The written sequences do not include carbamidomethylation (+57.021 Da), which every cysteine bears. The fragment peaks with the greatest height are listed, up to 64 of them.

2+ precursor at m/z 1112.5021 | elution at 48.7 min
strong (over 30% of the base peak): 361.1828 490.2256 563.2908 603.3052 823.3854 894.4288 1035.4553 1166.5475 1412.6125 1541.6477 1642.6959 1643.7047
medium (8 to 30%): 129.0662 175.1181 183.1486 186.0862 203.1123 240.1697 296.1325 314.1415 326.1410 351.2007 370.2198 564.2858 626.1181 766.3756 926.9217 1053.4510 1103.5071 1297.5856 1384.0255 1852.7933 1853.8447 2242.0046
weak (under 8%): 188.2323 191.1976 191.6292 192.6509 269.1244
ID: GAGQGPITEDMLCAGYLEGER
P(correct): 0.99
Runners-up: none found
Modifications: only the fixed ones
Source protein: Brain-specific serine protease 4 (PRSS22, Q9GZN4)
Position in protein: 215-235
Taxon: Homo sapiens
Neutral mass: 2222.990 Da
Peak identities: 175.1181 y1 | 361.1828 y3 | 490.2256 y4 | 603.3052 y5 | 766.3756 y6 | 823.3854 y7 | 894.4288 y8 | 1643.7047 y14 | 1853.8447 y16 | 129.0662 b2 | 186.0862 b3 | 314.1415 b4 | 296.1325 b4-H2O | 563.2908 b7-H2O | 564.2858 b7-NH3 | 1103.5071 precursor-H2O++

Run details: Sample species: Homo sapiens. Protease for the digest: trypsin. For these spectra the fragmentation method was HCD.